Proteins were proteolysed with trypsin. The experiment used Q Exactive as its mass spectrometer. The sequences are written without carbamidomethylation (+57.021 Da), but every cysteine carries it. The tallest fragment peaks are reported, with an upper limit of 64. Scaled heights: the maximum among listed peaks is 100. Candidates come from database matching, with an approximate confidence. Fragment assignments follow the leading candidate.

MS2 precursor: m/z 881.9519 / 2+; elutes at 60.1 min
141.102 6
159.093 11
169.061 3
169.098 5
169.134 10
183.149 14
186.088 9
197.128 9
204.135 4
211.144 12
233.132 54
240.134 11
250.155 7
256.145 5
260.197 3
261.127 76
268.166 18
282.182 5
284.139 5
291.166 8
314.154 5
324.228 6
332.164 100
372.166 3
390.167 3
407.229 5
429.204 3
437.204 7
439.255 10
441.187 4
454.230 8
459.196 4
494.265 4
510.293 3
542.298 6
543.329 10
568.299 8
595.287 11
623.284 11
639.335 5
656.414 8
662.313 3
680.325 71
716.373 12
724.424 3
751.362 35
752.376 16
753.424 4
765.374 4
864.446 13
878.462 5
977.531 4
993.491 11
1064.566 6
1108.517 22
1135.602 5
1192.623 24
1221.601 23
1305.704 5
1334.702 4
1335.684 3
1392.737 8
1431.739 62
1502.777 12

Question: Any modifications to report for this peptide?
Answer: Yes. Mods: oxidation on M1.

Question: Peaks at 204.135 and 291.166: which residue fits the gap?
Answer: The separation is 87.031, consistent with serine (S) at residue mass 87.032.

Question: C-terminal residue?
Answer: K = lysine.

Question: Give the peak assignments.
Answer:
141.10,internal AP-CO
169.10,internal AP
183.15,internal PI-CO
197.13,b2-CH4SO
204.14,y2
211.14,internal PI
233.13,a2
261.13,b2
268.17,b3-CH4SO
282.18,internal IAP
291.17,y3
314.15,b3-H2O
324.23,internal PIL
332.16,b3
390.17,internal PEY
429.20,internal DEIA
437.20,y4-NH3
439.26,internal PILD
454.23,y4
542.30,b5
568.30,internal PILDE
662.31,y6-H2O
680.33,y6
716.37,y13^2
751.36,y7
752.38,y7 iso1
864.45,y8
993.49,y9
1108.52,y10
1221.60,y11
1431.74,y13
1502.78,y14

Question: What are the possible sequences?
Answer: M[Oxidation]IAPILDEIAPEYSGK
ID confidence: secure

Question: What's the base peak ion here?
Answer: mz=332.164; ion=b3; description=the first 3 residues (MIA), charge 1+

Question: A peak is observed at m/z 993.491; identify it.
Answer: The signal at m/z 993.491 corresponds to y9, namely the last 9 residues (EIAPEYSGK), charge 1+.

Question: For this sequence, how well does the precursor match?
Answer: A theoretical m/z of 881.9502 puts the error at +1.9 ppm.

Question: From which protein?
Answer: Thioredoxin (trxA, A0A6L9JMT3), residues 38 to 53.